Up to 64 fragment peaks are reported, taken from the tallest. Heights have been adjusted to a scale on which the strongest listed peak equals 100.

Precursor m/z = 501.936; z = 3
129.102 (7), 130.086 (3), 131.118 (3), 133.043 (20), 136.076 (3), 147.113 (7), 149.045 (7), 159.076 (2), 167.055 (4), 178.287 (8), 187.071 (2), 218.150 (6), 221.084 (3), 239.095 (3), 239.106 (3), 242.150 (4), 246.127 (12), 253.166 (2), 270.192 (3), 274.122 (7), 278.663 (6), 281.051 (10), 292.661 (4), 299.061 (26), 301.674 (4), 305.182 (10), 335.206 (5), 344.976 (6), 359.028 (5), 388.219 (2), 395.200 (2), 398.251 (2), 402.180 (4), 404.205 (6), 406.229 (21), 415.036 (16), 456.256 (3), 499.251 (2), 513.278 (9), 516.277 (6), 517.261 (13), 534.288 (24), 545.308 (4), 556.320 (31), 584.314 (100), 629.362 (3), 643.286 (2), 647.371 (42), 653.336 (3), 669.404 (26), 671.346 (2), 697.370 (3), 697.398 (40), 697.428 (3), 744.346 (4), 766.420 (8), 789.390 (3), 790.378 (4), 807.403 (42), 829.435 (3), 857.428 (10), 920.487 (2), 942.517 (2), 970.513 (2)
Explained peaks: 147.113 (y1) | 218.150 (y2) | 305.182 (y3) | 406.229 (y4) | 534.288 (y5) | 647.371 (y6) | 807.403 (y7) | 404.205 (y7++) | 920.487 (y8) | 270.192 (b2) | 456.256 (b4) | 513.278 (b5) | 584.314 (b6) | 292.661 (b6++) | 697.398 (b7) | 857.428 (b8) | 970.513 (b9) | 129.102 (y1-H2O) | 130.086 (y1-NH3) | 388.219 (y4-H2O) | 516.277 (y5-H2O) | 517.261 (y5-NH3) | 629.362 (y6-H2O) | 789.390 (y7-H2O) | 790.378 (y7-NH3) | 395.200 (y7-H2O++) | 253.166 (b2-NH3) | 556.320 (a6) | 669.404 (a7) | 829.435 (a8) | 942.517 (a9) | 159.076 (int(SA)) | 187.071 (int(GE)) | 242.150 (int(LQ)) | 246.127 (int(IC[+57.0215]-CO)) | 274.122 (int(IC[+57.0215])) | 402.180 (int(C[+57.0215]LQ)) | 133.043 (immonium C(cam))
Peptide: LRGEGAIC[+57.0215]LQTSAK
Assignment confidence: 0.99
Modified residues: carbamidomethylation on C8 | Molecular formula: C62H110N20O21S | Monoisotopic mass: 1502.7875 Da | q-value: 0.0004 | Species: Escherichia coli

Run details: Sample from Escherichia coli. The protein sample was treated with trypsin for digestion. The instrument in this experiment was Orbitrap Fusion Lumos.